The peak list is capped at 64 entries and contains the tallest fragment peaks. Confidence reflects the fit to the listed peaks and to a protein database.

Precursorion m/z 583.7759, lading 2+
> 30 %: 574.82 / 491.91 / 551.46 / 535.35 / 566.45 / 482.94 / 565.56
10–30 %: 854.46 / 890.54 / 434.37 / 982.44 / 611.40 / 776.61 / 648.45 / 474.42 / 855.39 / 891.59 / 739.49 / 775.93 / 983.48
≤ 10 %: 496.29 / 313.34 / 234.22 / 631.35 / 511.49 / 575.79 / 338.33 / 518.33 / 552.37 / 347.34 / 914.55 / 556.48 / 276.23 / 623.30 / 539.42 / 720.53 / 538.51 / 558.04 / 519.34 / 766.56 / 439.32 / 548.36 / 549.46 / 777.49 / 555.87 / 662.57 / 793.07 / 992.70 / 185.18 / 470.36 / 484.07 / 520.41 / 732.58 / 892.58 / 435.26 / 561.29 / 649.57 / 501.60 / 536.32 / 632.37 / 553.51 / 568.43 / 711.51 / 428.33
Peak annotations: b2+ at 185.18, b3+ at 313.34, y2+ at 338.33, b4+ at 428.33, y3+ at 439.32, y8-H2O++ at 482.94, y8++ at 491.91, y4+ at 496.29, y9++ at 548.36, b5+ at 556.48, prec-H2O++ at 574.82, y5+ at 611.40, b7-NH3+ at 711.51, y6+ at 739.49, y7+ at 854.46, y7+ 13C at 855.39, y8+ at 982.44, y8+ 13C at 983.48, b9+ at 992.70
Leading candidate: AIQDQDGTYR (almost certain)
Modified residues: none
Calculated monoisotopic mass: 1165.5364 Da
Intensity explained: 47%
Backbone bonds with an ion: 9 of 9
Observed mass: 1165.537 Da
Order not fixed by the main ion series: none

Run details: The study covers Bathymodiolus thermophilus and Bathymodiolus azoricus. Sample conditions: material: gill tissue. The peptides come from proteins digested with trypsin. Fragments were measured at unit resolution, so match them within 0.5 m/z.